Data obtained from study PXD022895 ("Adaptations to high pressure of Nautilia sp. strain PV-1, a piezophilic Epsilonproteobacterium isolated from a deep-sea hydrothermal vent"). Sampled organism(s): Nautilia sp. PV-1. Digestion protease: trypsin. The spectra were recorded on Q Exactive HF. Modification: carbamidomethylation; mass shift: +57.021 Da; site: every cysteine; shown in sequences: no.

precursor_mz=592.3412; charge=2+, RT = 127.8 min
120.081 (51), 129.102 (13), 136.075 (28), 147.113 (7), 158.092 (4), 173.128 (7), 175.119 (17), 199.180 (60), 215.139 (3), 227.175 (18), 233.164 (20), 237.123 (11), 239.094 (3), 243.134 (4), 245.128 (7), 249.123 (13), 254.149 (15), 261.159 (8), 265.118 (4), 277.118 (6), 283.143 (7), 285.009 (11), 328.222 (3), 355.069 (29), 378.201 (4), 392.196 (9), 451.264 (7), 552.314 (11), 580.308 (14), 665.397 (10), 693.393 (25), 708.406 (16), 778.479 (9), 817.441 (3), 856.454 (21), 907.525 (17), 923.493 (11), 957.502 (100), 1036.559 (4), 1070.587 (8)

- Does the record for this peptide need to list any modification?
  Modifications to report: none.

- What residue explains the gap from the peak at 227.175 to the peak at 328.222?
  The gap comes to 101.047. The residue that fits is threonine (T), residue mass 101.048.

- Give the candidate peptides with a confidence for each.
  IITYLELYR
Est. probability: 99%

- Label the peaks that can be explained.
  imm(Y) at 136.075, y1-NH3 at 158.092, y1 at 175.119, a2 at 199.180, internal IT at 215.139, b2 at 227.175, internal TY-CO at 237.123, internal LE at 243.134, internal TY at 265.118, b3 at 328.222, internal ITY at 378.201, y3 at 451.264, y4 at 580.308, y5 at 693.393, y6 at 856.454, y7 at 957.502, y8 at 1070.587
Probable co-eluting peptide: FEELLYLTR/2 at m/z 592.32, with b2 at 277.118, y4 at 552.314, y5 at 665.397, y6 at 778.479, y7 at 907.525, y8 at 1036.559